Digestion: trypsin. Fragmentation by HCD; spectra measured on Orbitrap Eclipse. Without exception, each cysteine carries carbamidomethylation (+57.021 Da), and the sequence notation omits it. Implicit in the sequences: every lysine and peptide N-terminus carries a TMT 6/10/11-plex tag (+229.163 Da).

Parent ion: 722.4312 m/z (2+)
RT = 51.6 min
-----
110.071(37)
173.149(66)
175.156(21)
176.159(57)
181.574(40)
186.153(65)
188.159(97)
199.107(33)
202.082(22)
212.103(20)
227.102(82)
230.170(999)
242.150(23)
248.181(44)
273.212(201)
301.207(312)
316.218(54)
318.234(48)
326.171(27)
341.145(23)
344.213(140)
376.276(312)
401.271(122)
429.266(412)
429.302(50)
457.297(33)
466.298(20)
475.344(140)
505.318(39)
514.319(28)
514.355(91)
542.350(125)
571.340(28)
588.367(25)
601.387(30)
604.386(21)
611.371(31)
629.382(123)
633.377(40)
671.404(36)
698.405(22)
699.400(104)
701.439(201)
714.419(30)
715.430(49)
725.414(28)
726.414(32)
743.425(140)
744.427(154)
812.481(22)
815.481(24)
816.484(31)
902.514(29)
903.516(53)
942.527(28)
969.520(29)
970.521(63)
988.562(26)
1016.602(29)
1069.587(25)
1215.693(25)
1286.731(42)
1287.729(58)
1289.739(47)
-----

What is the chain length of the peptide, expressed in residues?
Number of residues: 9.

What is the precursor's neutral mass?
The expression (m/z − 1.00728) × 2 evaluates to 1442.848 Da.

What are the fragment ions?
y1 (376.276) | y2 (475.344) | y3 (604.386) | y4 (701.439) | y5 (815.481) | y6 (902.514) | b1 (301.207) | b2 (429.266) | b3 (542.350) | b4 (629.382) | b5 (743.425) | b7 (969.520) | b4-H2O (611.371) | b5-H2O (725.414) | a1 (273.212) | a2 (401.271) | a3 (514.355) | a4 (601.387) | a5 (715.430) | int PE-CO (199.107) | int SN (202.082) | int NP (212.103) | int PE (227.102) | int QL (242.150) | int PEV (326.171) | int NPE (341.145) | cleaved tag (230.170)

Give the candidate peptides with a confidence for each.
AQLSNPEVK
Conf.: 0.99
Likely co-fragmented peptide: NIGGQIQEK/2 at m/z 722.93, with b2 (457.297) | y2 (505.318) | b3 (514.319) | b4 (571.340) | y3 (633.377) | b5 (699.400) | b6 (812.481) | y7 (988.562) | b8 (1069.587)